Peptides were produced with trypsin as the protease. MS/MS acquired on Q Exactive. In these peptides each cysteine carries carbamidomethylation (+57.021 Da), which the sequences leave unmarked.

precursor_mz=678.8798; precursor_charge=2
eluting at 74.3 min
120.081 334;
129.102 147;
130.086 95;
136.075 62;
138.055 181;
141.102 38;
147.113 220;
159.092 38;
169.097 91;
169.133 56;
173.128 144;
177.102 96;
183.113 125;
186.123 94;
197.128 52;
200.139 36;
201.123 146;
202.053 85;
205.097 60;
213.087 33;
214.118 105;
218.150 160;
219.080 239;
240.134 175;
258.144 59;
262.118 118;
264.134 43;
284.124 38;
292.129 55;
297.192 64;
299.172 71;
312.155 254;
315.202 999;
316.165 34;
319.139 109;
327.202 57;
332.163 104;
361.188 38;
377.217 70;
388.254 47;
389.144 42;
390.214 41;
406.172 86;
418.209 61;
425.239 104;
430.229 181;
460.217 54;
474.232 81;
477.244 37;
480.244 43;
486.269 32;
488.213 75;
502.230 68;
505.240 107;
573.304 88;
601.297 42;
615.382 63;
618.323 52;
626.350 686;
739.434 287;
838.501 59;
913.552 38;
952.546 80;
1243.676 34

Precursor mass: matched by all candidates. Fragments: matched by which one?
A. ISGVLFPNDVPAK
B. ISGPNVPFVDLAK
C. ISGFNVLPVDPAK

The answer is C. Count of matched b and y ions: 6 for A, 5 for B and 12 for C.

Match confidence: 99%
Annotated peaks: Imm-F = 120.081; y1-H2O = 129.102; y1-NH3 = 130.086; internal-PA-CO = 141.102; y1 = 147.113; internal-PA = 169.097; internal-PV-CO = 169.133; a2 = 173.128; internal-GF-CO = 177.102; b2-H2O = 183.113; internal-NV-CO = 186.123; internal-PV = 197.128; y2-H2O = 200.139; b2 = 201.123; internal-GF = 205.097; internal-DP = 213.087; internal-NV = 214.118; y2 = 218.150; b3-H2O = 240.134; b3 = 258.144; internal-FN = 262.118; internal-DPA = 284.124; internal-SGF = 292.129; y3-H2O = 297.192; internal-PVD = 312.155; y3 = 315.202; internal-GFN = 319.139; internal-NVL = 327.202; internal-FNV = 361.188; internal-SGFN = 406.172; internal-GFNV = 418.209; internal-LPVD = 425.239; y4 = 430.229; internal-PVDPA = 480.244; b5-NH3 = 502.230; b6-NH3 = 601.297; b6 = 618.323; y6 = 626.350; y7 = 739.434; y8 = 838.501; y9 = 952.546; y12 = 1243.676